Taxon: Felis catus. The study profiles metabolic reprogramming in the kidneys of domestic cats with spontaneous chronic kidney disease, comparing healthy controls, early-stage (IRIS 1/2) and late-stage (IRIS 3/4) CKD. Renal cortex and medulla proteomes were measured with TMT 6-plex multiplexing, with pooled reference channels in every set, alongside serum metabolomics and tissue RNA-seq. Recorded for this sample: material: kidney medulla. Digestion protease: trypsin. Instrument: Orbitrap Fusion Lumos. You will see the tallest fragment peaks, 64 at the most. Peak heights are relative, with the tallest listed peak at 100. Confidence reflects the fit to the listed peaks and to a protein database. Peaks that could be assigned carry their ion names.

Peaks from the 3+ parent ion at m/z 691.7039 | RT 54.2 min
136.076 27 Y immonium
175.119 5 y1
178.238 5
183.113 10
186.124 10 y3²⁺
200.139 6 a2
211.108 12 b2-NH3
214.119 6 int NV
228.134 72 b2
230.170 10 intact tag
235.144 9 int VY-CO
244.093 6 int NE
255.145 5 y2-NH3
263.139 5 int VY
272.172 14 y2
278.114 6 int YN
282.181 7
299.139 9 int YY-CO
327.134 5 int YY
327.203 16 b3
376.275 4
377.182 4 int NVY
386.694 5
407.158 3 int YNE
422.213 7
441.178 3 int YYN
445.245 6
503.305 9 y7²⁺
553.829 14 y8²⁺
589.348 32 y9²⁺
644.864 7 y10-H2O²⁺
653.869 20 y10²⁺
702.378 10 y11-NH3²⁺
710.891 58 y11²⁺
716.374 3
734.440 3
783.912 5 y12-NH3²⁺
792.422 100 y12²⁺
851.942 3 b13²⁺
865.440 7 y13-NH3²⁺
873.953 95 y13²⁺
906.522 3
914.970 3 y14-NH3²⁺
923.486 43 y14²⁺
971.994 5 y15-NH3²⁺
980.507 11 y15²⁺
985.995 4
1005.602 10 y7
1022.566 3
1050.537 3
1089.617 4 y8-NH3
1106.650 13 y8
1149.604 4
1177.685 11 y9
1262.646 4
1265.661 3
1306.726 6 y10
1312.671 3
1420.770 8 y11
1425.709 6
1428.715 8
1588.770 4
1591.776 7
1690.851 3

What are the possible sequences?
INVYYNEATGGK[TMT6plex]YVPR
Estimated probability: 99%

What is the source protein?
Tubulin beta chain (TUBB4B, A0ABI8AL25), residues 47 to 62.